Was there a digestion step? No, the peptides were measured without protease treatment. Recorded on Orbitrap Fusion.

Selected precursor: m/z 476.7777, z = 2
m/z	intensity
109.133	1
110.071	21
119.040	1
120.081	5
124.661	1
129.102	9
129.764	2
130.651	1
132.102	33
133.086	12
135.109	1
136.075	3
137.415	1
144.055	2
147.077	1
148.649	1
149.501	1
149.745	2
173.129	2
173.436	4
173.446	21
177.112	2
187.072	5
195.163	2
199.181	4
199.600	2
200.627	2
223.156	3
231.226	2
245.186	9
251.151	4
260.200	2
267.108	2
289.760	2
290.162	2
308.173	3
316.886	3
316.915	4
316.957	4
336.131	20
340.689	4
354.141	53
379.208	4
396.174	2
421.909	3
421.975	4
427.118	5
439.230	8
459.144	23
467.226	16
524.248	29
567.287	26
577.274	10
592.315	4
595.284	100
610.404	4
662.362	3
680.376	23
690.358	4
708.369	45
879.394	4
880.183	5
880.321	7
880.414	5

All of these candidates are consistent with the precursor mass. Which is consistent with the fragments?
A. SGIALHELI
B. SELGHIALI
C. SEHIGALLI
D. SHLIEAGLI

Answer: C
b and y ions with a match: 4 for A, 4 for B, 7 for C and 3 for D.

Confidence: almost certain
Matched peaks: 110.071 immonium H; 132.102 y1; 223.156 internal-HI-CO; 245.186 y2; 251.151 internal-HI; 267.108 internal-EH; 308.173 internal-HIG; 336.131 b3-H2O; 354.141 b3; 379.208 internal-HIGA; 439.230 a4; 467.226 b4; 524.248 b5; 567.287 a6; 577.274 b6-H2O; 595.284 b6; 680.376 a7; 690.358 b7-H2O; 708.369 b7